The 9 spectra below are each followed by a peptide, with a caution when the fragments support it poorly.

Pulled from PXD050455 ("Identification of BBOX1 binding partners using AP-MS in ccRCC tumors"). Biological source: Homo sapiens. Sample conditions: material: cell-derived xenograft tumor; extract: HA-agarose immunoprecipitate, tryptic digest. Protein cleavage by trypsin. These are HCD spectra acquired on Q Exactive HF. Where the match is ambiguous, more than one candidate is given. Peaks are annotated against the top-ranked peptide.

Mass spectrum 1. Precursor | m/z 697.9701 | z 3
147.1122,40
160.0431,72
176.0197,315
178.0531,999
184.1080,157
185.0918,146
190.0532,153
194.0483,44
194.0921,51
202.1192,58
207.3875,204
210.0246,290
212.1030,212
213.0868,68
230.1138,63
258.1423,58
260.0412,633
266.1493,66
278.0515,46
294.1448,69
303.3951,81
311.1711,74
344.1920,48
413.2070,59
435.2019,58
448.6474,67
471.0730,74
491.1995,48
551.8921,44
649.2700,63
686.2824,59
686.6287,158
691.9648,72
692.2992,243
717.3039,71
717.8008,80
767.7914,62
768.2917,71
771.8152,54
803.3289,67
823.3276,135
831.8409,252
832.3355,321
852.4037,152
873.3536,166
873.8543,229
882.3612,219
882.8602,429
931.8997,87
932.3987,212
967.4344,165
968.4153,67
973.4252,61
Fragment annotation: y16 2+ 13C at 882.86 | y15 2+ 13C at 832.34 | y15 2+ at 831.84 | parent-NH3 3+ at 692.30 | y16-NH3 2+ at 873.85 | y16 2+ at 882.36 | b2-H2O at 212.10 | y16-H2O 2+ at 873.35 | y8 at 967.43 | y7 at 852.40 | y15-NH3 2+ at 823.33 | y17 2+ at 931.90 | y12 2+ 13C at 717.80 | b3-H2O at 311.17 | parent-H2O 3+ at 691.96 | y12 2+ at 717.30 | b2-NH3 at 213.09 | y14 2+ at 803.33 | b2 at 230.11 | y18-H2O 2+ at 973.43 | b4-NH3 at 413.21 | a2 at 202.12 | y2-NH3 at 258.14 | y3 at 435.20 | y1 at 147.11
First choice: QTVTGGDSEIVDGFNVC(cam)QK plus a calcium ion in place of two protons (+37.947 Da), site not determined
Match confidence: probable, 90%
Protein's organism: Homo sapiens

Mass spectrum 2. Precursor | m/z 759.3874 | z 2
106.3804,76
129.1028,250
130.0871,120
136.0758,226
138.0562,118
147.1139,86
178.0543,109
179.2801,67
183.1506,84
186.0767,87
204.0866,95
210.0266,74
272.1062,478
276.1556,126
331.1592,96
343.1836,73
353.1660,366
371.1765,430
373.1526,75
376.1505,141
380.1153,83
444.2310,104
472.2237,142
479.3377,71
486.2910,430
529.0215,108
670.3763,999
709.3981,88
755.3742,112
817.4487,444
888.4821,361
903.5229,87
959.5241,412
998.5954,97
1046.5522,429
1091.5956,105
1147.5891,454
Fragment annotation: y6 at 670.38 | b2 at 272.11 | y11 at 1147.59 | y7 at 817.45 | y4 at 486.29 | b3 at 371.18 | y10 at 1046.55 | y9 at 959.52 | b3-H2O at 353.17 | y8 at 888.48 | y1-H2O at 129.10 | b4 at 472.22 | y2 at 276.16 | y1-NH3 at 130.09 | a4 at 444.23 | int. TSAA at 331.16 | y1 at 147.11 | a3 at 343.18
First choice: C(pyrocam)KVTSAAFPSPIEK
Match confidence: likely, 75%
Other candidates: anything else - unlikely, 25%

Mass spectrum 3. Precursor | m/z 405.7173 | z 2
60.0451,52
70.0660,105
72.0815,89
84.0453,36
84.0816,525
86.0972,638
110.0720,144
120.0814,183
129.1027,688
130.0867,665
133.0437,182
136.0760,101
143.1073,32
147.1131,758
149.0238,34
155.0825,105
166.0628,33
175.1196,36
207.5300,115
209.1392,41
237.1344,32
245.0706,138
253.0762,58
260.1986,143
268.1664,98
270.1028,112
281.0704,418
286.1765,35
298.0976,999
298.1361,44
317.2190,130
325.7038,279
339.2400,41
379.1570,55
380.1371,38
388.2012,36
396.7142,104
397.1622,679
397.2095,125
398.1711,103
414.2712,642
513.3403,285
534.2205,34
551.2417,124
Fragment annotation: b2 at 298.10 | y1 at 147.11 | y1-H2O at 129.10 | b3 at 397.16 | y1-NH3 at 130.09 | y4 at 414.27 | immonium L/I at 86.10 | immonium K-NH3 at 84.08 | y5 at 513.34 | y6 2+ at 325.70 | a1 at 133.04 | immonium H at 110.07 | y2 at 260.20 | y3 at 317.22 | parent-NH3 2+ at 397.21 | b5 at 551.24 | a2 at 270.10 | int. PG at 155.08 | immonium P at 70.07 | parent-H2O 2+ at 396.71 | int. PGL at 268.17 | immonium V at 72.08 | b3-H2O at 379.16 | int. HV-CO at 209.14 | int. HV at 237.13
First choice: C(cam)HVPGLK
Match confidence: confident, 99%
Modifications: carbamidomethylation on C1; Calculated mass: 809.4218 Da; Cleavages seen: 6 of 6; Protein's organism: Homo sapiens

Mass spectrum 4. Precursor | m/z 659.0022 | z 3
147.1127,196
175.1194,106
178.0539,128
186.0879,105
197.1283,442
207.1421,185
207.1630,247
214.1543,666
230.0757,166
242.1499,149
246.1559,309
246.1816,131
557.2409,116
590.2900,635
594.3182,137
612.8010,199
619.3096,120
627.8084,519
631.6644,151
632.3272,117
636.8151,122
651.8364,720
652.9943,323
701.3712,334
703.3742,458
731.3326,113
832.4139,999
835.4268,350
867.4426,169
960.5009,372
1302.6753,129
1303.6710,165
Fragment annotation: y7 at 832.41 | y11 2+ at 651.84 | a2 at 214.15 | y5 at 590.29 | b11-H2O 2+ at 627.81 | y6 at 703.37 | y8 at 960.50 | y12 2+ at 701.37 | parent-H2O 3+ at 652.99 | y2 at 246.16 | int. N(deam)N at 230.08 | y11 13C at 1303.67 | b2 at 242.15 | y10 2+ at 594.32 | y11 at 1302.68 | b11 2+ at 636.82 | b5-NH3 at 557.24 | y1 at 175.12 | int. AN at 186.09
First choice: QLANM(ox)VN(deam)NLKEISQEAR
Match confidence: probable, 90%
Other candidates: QLANM(ox)VNN(deam)LKEISQEAR - unlikely, 10%
Too few site-determining ions to place the modification firmly.
Modifications: oxidation on M5 and deamidation on N7; Calculated mass: 1973.9840 Da; Cleavages seen: 10 of 16; Protein's organism: Homo sapiens

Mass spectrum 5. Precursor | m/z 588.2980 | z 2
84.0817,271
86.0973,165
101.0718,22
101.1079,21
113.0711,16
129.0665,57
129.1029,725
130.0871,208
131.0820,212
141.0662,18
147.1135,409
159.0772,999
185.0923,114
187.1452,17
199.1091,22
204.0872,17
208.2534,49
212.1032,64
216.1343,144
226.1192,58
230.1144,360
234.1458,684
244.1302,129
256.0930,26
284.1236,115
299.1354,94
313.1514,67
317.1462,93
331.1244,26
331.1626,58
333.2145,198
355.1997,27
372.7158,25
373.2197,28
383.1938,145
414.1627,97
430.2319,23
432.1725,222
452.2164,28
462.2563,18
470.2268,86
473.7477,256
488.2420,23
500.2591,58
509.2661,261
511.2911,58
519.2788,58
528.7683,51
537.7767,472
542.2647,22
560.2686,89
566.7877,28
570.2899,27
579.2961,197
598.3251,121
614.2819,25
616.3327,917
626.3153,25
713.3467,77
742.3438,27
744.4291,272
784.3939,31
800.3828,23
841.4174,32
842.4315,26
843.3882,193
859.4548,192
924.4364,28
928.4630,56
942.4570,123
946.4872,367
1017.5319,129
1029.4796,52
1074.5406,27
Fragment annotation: b2 at 159.08 | y6 at 616.33 | y1-H2O at 129.10 | y2 at 234.15 | y11 2+ at 537.78 | y1 at 147.11 | y9 at 946.49 | b3 at 230.11 | y7 at 744.43 | immonium K-NH3 at 84.08 | y10 2+ at 509.27 | y9 2+ at 473.75 | b5 at 432.17 | a2 at 131.08 | y1-NH3 at 130.09 | y3 at 333.21 | parent-H2O 2+ at 579.30 | b9 at 843.39 | y8 at 859.45 | int. PGEV at 383.19 | y2-H2O at 216.13 | y10 at 1017.53 | int. DK at 244.13 | b10 at 942.46 | y6-H2O at 598.33 | int. PGE at 284.12 | b5-H2O at 414.16 | b4-H2O at 299.14 | b4 at 317.15 | b6 at 560.27 | int. PGEVS at 470.23 | int. SDK-H2O at 313.15 | b3-H2O at 212.10 | y10-H2O 2+ at 500.26 | y5 at 519.28 | int. SDK at 331.16 | int. GA at 129.07 | b11 at 1029.48 | y11-H2O 2+ at 528.77 | y11 at 1074.54 | y8-NH3 at 842.43 | int. GASD at 331.12 | y7 2+ at 372.72 | y8 2+ at 430.23 | b6-H2O at 542.26 | int. GA-CO at 101.07 | immonium K at 101.11 | y4 at 462.26 | b2-H2O at 141.07
First choice: TGASDKPGEVSK
Match confidence: confident, 99%
Modifications: none; Calculated mass: 1174.5830 Da; Cleavages seen: 11 of 11; Protein's organism: Homo sapiens

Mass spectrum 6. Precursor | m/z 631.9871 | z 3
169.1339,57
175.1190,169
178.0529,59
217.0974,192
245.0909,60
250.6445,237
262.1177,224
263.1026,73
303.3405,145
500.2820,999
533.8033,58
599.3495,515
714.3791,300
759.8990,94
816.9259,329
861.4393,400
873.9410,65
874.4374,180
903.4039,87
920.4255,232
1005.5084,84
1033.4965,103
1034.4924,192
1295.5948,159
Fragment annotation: y4 at 500.28 | y5 at 599.35 | y7 at 861.44 | y14 2+ at 816.93 | y6 at 714.38 | y4 2+ at 250.64 | b8 at 920.43 | b2 at 262.12 | y1 at 175.12 | b11 at 1295.59 | b9 at 1033.50 | y13 2+ at 759.90 | b8-NH3 at 903.40 | a9 at 1005.51 | int. FD at 263.10 | y15 2+ at 873.94 | b2-NH3 at 245.09
First choice: FNNATRDTIFDVPVER
Match confidence: confident, 99%
Modifications: none; Calculated mass: 1892.9381 Da; Cleavages seen: 9 of 15; Protein's organism: Homo sapiens

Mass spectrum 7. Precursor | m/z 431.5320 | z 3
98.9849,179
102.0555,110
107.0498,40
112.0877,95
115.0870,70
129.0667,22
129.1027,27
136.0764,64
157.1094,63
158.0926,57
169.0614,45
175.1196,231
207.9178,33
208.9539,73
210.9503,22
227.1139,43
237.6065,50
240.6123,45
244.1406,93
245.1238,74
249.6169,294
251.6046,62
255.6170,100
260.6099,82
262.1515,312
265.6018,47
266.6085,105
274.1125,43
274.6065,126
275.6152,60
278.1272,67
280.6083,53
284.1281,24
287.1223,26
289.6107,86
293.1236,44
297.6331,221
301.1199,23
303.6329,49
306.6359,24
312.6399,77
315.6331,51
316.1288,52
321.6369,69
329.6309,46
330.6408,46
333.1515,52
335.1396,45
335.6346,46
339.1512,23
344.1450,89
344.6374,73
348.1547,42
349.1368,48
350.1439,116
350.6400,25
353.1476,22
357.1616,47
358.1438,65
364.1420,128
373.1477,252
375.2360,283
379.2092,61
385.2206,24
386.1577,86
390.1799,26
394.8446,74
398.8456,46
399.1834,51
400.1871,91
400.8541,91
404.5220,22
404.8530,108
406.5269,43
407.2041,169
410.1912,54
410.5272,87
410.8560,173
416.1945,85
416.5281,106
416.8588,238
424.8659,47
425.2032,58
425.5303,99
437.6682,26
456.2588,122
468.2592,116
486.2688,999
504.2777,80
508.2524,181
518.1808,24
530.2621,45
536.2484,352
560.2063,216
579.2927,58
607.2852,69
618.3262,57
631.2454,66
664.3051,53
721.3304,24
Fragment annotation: y4-H2O at 486.27 | y2 at 262.15 | y3 at 375.24 | y1 at 175.12 | b4 at 560.21 | b3 at 407.20 | immonium E at 102.06 | parent-H2O 3+ at 425.53 | immonium R-NH3 at 112.09 | b2 at 244.14 | b7-H2O 2+ at 386.16 | y4 at 504.28 | y2-NH3 at 245.12 | b6 2+ at 344.64 | b5 at 631.25 | immonium Y at 136.08 | y1-H2O at 157.11 | a3 at 379.21 | y1-NH3 at 158.09 | b4 2+ at 280.61 | b5 2+ at 316.13 | b6-H2O 2+ at 335.63 | b2-NH3 at 227.11 | b3-NH3 at 390.18
First choice: RSYEAGTEISR, carrying an aluminium ion in place of three protons (+23.958 Da) at an undetermined site
Match confidence: probable, 90%
Protein's organism: Homo sapiens

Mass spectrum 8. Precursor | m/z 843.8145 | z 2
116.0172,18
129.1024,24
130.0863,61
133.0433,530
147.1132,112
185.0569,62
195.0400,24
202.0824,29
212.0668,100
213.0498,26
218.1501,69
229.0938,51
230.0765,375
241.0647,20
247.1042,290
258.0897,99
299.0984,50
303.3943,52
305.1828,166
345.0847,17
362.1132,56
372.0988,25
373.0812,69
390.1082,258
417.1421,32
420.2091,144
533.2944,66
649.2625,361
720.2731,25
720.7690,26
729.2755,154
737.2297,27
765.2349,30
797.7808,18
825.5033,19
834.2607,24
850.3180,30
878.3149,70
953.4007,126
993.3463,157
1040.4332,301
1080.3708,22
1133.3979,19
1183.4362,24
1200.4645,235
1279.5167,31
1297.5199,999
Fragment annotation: y11 at 1297.52 | immonium C(cam) at 133.04 | b2 at 230.08 | y11 2+ at 649.26 | y9 at 1040.43 | b3 at 390.11 | y10 at 1200.46 | y3 at 305.18 | y12 2+ at 729.28 | y4 at 420.21 | y8 at 953.40 | y1 at 147.11 | b2-H2O at 212.07 | int. C(cam)P at 258.09 | y2 at 218.15 | b3-NH3 at 373.08 | y5 at 533.29 | int. SD(-h2o) at 185.06 | y1-NH3 at 130.09 | a3 at 362.11 | y11-H2O at 1279.52 | int. PC(cam)SD(-h2o)C(cam)Y at 765.23 | a2 at 202.08 | y12-NH3 2+ at 720.77 | b2-NH3 at 213.05 | y12-H2O 2+ at 720.27 | b3-H2O at 372.10 | y10-NH3 at 1183.44 | y1-H2O at 129.10 | int. C(cam)SD(-h2o) at 345.08
First choice: DNC(cam)PC(cam)SD(-h2o)C(cam)YLDSAK
Match confidence: probable, 85%
Other candidates: anything else - unlikely, 15%
Modifications: carbamidomethylation on C3, carbamidomethylation on C5, dehydration on D7 and carbamidomethylation on C8; Calculated mass: 1685.6120 Da; Cleavages seen: 10 of 13; Protein's organism: Homo sapiens

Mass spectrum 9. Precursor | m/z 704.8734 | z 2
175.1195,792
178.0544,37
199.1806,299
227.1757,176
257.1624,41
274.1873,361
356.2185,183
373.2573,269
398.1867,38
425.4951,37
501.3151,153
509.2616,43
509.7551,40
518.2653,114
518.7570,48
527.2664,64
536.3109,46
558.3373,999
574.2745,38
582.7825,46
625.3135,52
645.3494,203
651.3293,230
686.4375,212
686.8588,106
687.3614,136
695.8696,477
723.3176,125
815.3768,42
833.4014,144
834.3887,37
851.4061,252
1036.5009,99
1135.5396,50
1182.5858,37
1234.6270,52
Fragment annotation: y5 at 558.34 | y1 at 175.12 | parent-H2O 2+ at 695.87 | y2 at 274.19 | a2 at 199.18 | y3 at 373.26 | b7 at 851.41 | y6 at 686.44 | b3 at 356.22 | b2 at 227.18 | y4 at 501.32 | b7-H2O at 833.40 | b6 at 723.32 | y9-H2O 2+ at 518.27 | b9 at 1036.50 | y9 2+ at 527.27 | b11 at 1234.63 | b9 2+ at 518.76 | y10-H2O 2+ at 582.78 | y2-NH3 at 257.16 | y10 at 1182.59 | b7-NH3 at 834.39
First choice: IIELDDKGQVVR and an aluminium ion in place of three protons (+23.958 Da), position not fixed by the fragments
Match confidence: probable, 90%
Protein's organism: Homo sapiens